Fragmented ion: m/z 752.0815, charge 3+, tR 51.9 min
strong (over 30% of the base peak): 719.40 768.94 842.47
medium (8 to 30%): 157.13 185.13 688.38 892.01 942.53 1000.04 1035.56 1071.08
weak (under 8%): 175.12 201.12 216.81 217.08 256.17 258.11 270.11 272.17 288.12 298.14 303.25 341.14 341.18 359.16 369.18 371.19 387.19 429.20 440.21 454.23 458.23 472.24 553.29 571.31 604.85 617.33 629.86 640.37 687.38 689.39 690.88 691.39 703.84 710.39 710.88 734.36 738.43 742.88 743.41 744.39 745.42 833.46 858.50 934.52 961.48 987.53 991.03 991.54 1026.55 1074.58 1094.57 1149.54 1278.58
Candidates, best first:
1. LAADTVFVGTAGTVGRPK(prop)NAPR | more likely than not
Fragment annotation: 157.13 = a2; 175.12 = y1; 185.13 = b2; 201.12 = int TV; 217.08 = int DT; 256.17 = b3; 258.11 = int AAD; 270.11 = int ADT-H2O; 272.17 = y2; 288.12 = int ADT; 359.16 = int AADT; 371.19 = b4; 387.19 = int ADTV; 454.23 = b5-H2O; 472.24 = b5; 553.29 = b6-H2O; 571.31 = b6; 604.85 = y11^2+; 640.37 = y12^2+; 690.88 = y13^2+; 710.39 = y14-H2O^2+; 710.88 = y14-NH3^2+; 719.40 = y14^2+; 738.43 = y6; 768.94 = y15^2+; 833.46 = y16-H2O^2+; 842.47 = y16^2+; 892.01 = y17^2+; 934.52 = y8-NH3; 942.53 = y18^2+; 991.03 = y19-H2O^2+; 991.54 = y19-NH3^2+; 1000.04 = y19^2+; 1026.55 = y20-H2O^2+; 1035.56 = y20^2+; 1071.08 = y21^2+

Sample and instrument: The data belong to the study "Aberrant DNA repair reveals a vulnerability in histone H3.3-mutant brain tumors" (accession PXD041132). Material from Homo sapiens was analysed. The sample: strain: U2OS; material: cells (histone gel bands from total extract). The digest was prepared with trypsin. Instrument = Q Exactive HF; fragmentation = HCD.